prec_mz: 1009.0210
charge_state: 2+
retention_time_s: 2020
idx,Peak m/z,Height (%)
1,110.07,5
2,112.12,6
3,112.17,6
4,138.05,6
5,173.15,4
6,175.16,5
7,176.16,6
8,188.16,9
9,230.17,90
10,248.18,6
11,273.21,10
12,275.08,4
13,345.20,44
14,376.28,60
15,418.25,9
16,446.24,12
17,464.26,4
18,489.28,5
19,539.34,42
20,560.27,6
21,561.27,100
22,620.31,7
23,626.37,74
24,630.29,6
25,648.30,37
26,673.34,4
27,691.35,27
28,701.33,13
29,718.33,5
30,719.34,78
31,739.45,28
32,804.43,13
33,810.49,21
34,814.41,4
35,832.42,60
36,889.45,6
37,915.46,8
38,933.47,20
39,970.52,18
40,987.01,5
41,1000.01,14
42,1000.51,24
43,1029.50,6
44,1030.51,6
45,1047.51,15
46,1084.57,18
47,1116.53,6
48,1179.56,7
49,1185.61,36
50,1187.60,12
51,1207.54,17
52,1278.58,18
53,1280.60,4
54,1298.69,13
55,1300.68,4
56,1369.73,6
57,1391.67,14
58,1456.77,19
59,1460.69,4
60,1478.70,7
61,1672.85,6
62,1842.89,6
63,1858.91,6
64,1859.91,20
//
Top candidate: [+229.1629]-DTDSAITNC[+57.0215]ALSYK[+229.1629], 99%
Modifications: a TMT 6/10/11-plex tag on the N-terminus, carbamidomethylation on C9 and a TMT 6/10/11-plex tag on K14
Monoisotopic mass: 2016.0240 Da
Precursor error: +1.7 ppm
Share of listed intensity explained: 86%
Cleavages seen: 13 of 13
Stretches of unproven order: none
Peak annotations:
230.17 → cleaved tag
275.08 → int(NC[+57.0215])
345.20 → b1+
376.28 → y1+
418.25 → a2+
446.24 → b2+
539.34 → y2+
561.27 → b3+
620.31 → a4+
626.37 → y3+
630.29 → b4-H2O+
648.30 → b4+
691.35 → a5+
701.33 → b5-H2O+
719.34 → b5+
739.45 → y4+
804.43 → a6+
810.49 → y5+
814.41 → b6-H2O+
832.42 → b6+
915.46 → b7-H2O+
933.47 → b7+
970.52 → y6+
1000.01 → precursor-H2O++
1000.51 → precursor-NH3++
1029.50 → b8-H2O+
1030.51 → b8-H2O+ 13C
1047.51 → b8+
1084.57 → y7+
1185.61 → y8+
1207.54 → b9+
1278.58 → b10+
1298.69 → y9+
1369.73 → y10+
1391.67 → b11+
1456.77 → y11+
1460.69 → b12-H2O+
1478.70 → b12+
1672.85 → y13+

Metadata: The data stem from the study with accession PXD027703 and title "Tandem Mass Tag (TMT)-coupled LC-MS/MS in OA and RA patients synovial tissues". organism=Homo sapiens. The protein sample was treated with trypsin for digestion. Mass spectrometer Q Exactive, fragmentation HCD.